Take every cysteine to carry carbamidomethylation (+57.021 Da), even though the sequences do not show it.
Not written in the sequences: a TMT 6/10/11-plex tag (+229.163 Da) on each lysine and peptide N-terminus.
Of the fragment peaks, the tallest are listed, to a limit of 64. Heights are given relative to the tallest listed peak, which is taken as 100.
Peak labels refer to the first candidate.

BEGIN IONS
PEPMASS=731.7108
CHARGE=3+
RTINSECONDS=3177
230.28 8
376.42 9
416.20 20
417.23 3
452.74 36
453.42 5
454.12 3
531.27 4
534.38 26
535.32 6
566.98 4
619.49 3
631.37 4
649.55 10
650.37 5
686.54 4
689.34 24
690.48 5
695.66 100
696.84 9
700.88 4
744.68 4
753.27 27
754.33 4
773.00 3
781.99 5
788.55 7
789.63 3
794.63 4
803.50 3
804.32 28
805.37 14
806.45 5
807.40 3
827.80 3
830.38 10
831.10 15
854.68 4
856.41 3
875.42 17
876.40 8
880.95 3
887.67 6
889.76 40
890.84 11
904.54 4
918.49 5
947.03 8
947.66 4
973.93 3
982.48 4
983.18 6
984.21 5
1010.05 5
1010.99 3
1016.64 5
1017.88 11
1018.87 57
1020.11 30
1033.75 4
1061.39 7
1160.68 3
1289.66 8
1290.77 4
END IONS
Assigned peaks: y1 (376.42), y3 (534.38), y4 (649.55), y6 (904.54), y6++ (452.74), y7 (1033.75), y8++ (566.98), y10++ (695.66), y11++ (753.27), y14++ (889.76), y15++ (947.03), b2 (416.20), b5 (689.34), b6 (804.32), b7 (875.42), b8 (1061.39), b8++ (531.27), b9 (1160.68), b10 (1289.66), b12++ (773.00), b13++ (830.38), y4-H2O (631.37), y5-NH3 (788.55), y7-NH3 (1016.64), b2 13C (417.23), y3 13C (535.32), y4 13C (650.37), b5 13C (690.48), y5-NH3 13C (789.63), b7 13C (876.40), b10 13C (1290.77)
Interpretation: ADASDDAWVEVRDGTK (almost certain)
Modifications: only the fixed ones
Theoretical neutral mass: 2192.1115 Da
Intensity explained: 63%
Cleavages seen: 11 of 15
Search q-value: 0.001
Organism: Pelagomonas calceolata
Measured neutral mass: 2192.111 Da

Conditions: Taxonomy: Pelagomonas calceolata. The study examines how the marine pelagophyte Pelagomonas calceolata acclimates to combined iron and light limitation. Cultures grown at high or low light and iron replete, deplete, or iron-resupplied were sampled at day and night for TMT-labelled proteomics, pooled into five TMT 10-plex sets with internal reference channels and fractionated by high-pH chromatography. Sample conditions: strain: CCMP1756; material: cells; medium: Aquil synthetic seawater; mixed conditions: iron replete, deplete and resupply at high and low light, day and night, plus pooled reference; fraction: 10. The protein sample was treated with trypsin for digestion. Fragment spectra were generated by CID and measured on LTQ Orbitrap Velos. MS2 resolution: low (0.5 m/z tolerance).